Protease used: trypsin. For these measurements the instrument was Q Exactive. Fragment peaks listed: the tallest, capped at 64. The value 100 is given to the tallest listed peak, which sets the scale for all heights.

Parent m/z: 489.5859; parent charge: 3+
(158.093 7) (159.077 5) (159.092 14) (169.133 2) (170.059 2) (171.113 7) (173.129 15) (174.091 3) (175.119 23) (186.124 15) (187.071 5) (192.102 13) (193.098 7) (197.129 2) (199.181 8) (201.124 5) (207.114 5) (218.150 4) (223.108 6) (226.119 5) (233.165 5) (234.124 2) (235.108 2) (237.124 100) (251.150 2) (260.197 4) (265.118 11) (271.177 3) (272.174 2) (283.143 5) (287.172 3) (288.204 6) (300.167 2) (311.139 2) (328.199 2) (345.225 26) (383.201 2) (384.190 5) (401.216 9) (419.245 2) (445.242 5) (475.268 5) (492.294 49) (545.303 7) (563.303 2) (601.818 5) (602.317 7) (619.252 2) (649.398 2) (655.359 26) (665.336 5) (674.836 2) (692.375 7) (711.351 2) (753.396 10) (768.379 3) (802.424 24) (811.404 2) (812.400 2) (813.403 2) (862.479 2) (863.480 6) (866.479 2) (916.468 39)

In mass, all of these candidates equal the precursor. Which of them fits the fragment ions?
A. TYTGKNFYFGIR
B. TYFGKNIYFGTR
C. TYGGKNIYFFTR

A fits best. Matched b and y ion counts: 11 for A, 4 for B and 3 for C.

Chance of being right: 0.99
Fragment ions:
| m/z | ion |
|---|---|
| 158.093 | y1-17 |
| 159.077 | internal TG |
| 171.113 | internal GI |
| 175.119 | y1 |
| 186.124 | internal GK |
| 237.124 | a2 |
| 265.118 | b2 |
| 271.177 | y2-17 |
| 283.143 | internal FY-28 |
| 287.172 | internal TGK |
| 288.204 | y2 |
| 300.167 | internal GKN |
| 311.139 | internal FY |
| 328.199 | y3-17 |
| 345.225 | y3 |
| 401.216 | internal TGKN |
| 475.268 | y4-17 |
| 492.294 | y4 |
| 601.818 | y10^2 |
| 602.317 | y10^2 isotope |
| 655.359 | y5 |
| 665.336 | b6 |
| 674.836 | y11-17^2 |
| 802.424 | y6 |
| 812.400 | b7 |
| 916.468 | y7 |